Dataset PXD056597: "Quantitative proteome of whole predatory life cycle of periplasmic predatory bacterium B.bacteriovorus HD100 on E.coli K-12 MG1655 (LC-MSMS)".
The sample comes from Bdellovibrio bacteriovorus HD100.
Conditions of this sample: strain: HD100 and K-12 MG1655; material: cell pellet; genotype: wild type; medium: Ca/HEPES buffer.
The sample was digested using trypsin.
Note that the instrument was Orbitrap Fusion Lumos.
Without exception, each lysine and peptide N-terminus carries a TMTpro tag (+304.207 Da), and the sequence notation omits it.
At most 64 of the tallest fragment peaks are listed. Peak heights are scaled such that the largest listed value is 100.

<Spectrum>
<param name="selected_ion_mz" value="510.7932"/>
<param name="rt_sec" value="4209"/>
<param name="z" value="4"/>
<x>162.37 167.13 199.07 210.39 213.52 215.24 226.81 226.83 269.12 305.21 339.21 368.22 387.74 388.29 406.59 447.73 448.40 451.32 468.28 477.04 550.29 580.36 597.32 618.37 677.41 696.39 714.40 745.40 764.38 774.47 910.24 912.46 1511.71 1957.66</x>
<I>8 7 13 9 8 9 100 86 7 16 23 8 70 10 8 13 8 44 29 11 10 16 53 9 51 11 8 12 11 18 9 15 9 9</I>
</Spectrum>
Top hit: YEVSEVIAAPPEK [secure, 99%]
Modified residues: only the fixed ones
Monoisotopic mass: 2039.1436 Da
Precursor mass error: +0.0 ppm
Explained intensity: 48%
Bond coverage: 8 of 12
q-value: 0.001
Organism: Bdellovibrio bacteriovorus
Observed mass: 2039.144 Da
Identified fragments:
305.21 cleaved tag
339.21 y3²⁺
387.74 y4²⁺
451.32 y1
468.28 b1
580.36 y2
597.32 b2
677.41 y3
696.39 b3
774.47 y4
912.46 b5